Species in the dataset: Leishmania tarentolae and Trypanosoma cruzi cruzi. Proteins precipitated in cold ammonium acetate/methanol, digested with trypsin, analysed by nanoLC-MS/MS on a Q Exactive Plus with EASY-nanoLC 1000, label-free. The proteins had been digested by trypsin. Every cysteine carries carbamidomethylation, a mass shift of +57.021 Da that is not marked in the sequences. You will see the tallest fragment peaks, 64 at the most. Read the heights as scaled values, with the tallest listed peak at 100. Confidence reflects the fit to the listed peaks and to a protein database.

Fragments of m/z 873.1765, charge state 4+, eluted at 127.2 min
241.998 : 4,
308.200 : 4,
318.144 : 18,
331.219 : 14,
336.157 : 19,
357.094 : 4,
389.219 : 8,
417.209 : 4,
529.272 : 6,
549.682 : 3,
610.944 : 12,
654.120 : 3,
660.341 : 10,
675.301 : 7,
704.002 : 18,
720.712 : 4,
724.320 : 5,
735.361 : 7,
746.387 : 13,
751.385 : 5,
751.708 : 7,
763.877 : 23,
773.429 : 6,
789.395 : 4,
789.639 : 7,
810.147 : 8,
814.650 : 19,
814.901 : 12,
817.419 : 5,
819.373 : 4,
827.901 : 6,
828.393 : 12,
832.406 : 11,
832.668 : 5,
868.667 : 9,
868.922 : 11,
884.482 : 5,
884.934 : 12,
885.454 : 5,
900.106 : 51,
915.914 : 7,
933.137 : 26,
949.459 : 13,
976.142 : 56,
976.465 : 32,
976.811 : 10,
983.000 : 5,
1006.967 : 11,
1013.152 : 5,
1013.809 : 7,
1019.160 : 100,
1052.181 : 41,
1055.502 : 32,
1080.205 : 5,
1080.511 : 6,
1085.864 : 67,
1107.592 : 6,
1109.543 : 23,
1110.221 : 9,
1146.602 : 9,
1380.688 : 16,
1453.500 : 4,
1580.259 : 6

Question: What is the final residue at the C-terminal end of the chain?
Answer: That is arginine (R).

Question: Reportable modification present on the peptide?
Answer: None to report.

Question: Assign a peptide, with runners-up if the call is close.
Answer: YATVEEVPRPTHPDEIEGPWEAYITYDRR
Probability: 0.99

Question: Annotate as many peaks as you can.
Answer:
- 318.144: b(3)-18
- 331.219: y(2)
- 336.157: b(3)
- 417.209: b(4)-18
- 529.272: y(8)^2
- 675.301: b(6)-18
- 704.002: y(17)^3
- 735.361: y(11)^2
- 763.877: y(12)^2
- 814.650: y(27)^4
- 814.901: y(27)^4 13C
- 828.393: y(13)^2
- 832.406: y(28)^4
- 868.667: parent-18^4
- 868.922: parent-17^4
- 884.934: y(14)^2
- 900.106: y(22)^3
- 933.137: y(23)^3
- 949.459: y(15)^2
- 976.142: y(24)^3
- 1006.967: y(16)^2
- 1019.160: y(25)^3
- 1052.181: y(26)^3
- 1055.502: y(17)^2
- 1085.864: y(27)^3
- 1109.543: y(28)^3
- 1380.688: b(12)
- 1580.259: b(27)^2